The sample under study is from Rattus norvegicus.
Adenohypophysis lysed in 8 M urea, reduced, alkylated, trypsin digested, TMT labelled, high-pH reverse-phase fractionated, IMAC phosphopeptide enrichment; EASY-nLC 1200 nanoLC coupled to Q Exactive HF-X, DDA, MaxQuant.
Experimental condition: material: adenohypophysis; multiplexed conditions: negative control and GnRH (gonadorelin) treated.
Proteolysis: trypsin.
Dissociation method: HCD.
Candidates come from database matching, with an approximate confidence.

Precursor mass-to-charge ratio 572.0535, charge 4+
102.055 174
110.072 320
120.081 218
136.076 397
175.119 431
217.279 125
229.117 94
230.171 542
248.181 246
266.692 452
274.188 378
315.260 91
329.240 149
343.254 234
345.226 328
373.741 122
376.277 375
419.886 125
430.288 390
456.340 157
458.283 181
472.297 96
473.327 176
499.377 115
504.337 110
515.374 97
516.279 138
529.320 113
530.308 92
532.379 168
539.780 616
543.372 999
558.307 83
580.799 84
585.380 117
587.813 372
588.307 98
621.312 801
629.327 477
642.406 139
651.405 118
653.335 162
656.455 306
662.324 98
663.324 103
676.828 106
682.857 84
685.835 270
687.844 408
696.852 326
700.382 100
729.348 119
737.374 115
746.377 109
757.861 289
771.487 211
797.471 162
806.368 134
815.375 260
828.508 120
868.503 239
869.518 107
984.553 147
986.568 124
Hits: {"[+229.1629]-VTLLDGSEYGC[+57.0215]DVDK[+229.1629]R": 0.99}
Formula: C92[13C]8H163N23[15N]2O33S
Precursor mass error: +3.2 ppm
Explained intensity: 50%
Bonds covered: 12 of 15
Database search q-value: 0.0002
Observed mass: 2284.185 Da
Residues the ladder does not order: G10-D12, V13-D14
Fragment annotation: 175.119 (y1 +R); 532.379 (y2 +K[+229.1629]); 266.692 (y2²⁺); 373.741 (y4²⁺ +VD); 539.780 (y7²⁺ +GC[+57.0215]D); 621.312 (y8²⁺ +Y); 685.835 (y9²⁺ +E); 729.348 (y10²⁺ +S); 757.861 (y11²⁺ +G); 815.375 (y12²⁺ +D); 329.240 (b1 +[+229.1629]-V); 430.288 (b2 +T); 543.372 (b3 +L); 656.455 (b4 +L); 771.487 (b5 +D); 828.508 (b6 +G); 676.828 (y9-H2O²⁺); 806.368 (y12-H2O²⁺); 515.374 (a3); 229.117 (int. LD); 102.055 (imm. E); 136.076 (imm. Y); 230.171 (whole tag)